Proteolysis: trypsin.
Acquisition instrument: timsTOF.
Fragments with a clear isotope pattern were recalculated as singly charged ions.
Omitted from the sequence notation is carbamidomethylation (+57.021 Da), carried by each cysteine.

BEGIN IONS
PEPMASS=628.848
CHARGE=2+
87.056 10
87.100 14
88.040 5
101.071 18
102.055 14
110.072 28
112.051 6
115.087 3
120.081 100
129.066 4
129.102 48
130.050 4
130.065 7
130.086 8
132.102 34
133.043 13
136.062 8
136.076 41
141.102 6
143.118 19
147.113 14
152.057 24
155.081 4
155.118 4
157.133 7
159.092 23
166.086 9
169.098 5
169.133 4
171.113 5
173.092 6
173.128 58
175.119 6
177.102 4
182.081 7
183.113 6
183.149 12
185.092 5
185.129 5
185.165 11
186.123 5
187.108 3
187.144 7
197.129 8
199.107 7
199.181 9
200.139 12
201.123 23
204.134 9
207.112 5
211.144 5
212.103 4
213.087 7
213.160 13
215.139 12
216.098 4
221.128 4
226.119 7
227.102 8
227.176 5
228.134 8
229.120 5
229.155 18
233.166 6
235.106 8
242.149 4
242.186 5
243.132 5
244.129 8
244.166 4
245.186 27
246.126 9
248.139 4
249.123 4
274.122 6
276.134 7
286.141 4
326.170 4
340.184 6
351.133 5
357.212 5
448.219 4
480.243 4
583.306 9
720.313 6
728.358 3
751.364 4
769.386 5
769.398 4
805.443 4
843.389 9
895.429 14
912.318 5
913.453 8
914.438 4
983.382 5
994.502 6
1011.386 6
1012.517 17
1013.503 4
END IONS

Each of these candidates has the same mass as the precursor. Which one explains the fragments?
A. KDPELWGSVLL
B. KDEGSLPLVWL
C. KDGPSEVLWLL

Candidate A, KDPELWGSVLL. b and y ions matched to peaks: 7 for A, 2 for B and 4 for C.

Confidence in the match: very high, 99%
Annotated peaks:
m/z 132.10: y1
m/z 245.19: y2
m/z 159.09: W immonium
m/z 1012.52: b9
m/z 102.06: E immonium
m/z 895.43: b8-H2O
m/z 583.31: b5
m/z 227.10: b2-NH3
m/z 244.13: b2
m/z 913.45: b8
m/z 226.12: b2-H2O
m/z 994.50: b9-H2O
m/z 227.18: y2-H2O
m/z 769.39: b6
m/z 88.04: D immonium
m/z 448.22: b8-H2O++